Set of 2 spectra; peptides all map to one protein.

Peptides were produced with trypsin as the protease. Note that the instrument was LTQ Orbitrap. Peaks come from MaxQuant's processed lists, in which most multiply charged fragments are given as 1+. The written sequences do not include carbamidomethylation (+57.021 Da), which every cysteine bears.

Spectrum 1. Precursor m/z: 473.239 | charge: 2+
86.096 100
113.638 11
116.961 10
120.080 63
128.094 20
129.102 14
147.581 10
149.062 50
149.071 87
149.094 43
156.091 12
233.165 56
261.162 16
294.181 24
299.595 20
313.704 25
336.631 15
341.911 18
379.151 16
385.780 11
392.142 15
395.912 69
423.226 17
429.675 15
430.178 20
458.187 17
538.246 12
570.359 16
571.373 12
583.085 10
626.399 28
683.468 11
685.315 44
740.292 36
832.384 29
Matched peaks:
mz,ion
86.096,Imm-L/I
120.080,Imm-F
129.102,y1-H2O
233.165,a2
261.162,b2
294.181,y2
392.142,int(FDE)
423.226,y3
538.246,y4
685.315,y5
832.384,y6
Suggested sequence: IFFDEFK
P(correct): 0.99

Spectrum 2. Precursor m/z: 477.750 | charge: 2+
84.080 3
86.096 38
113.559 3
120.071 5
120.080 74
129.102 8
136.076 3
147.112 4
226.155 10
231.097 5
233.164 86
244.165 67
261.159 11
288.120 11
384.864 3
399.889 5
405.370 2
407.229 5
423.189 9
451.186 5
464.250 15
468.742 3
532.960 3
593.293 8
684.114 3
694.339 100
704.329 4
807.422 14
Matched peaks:
mz,ion
84.080,Imm-K-NH3
86.096,Imm-L/I
120.080,Imm-F
129.102,y1-H2O
136.076,Imm-Y
147.112,y1
226.155,y2-H2O
231.097,int(TE)
233.164,a2
244.165,y2
261.159,b2
288.120,int(TEG)
407.229,y3
464.250,y4
468.742,precursor-H2O++
593.293,y5
694.339,y6
807.422,y7
Suggested sequence: FITEGYPK
P(correct): 0.99

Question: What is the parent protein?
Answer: Flagellar filament outer layer protein FlaA, putative (TDE_1408, Q73MU9).

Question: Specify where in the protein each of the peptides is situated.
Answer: FITEGYPK (56-63), IFFDEFK (204-210).

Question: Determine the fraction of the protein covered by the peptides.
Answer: 15 of 236 residues covered (6%).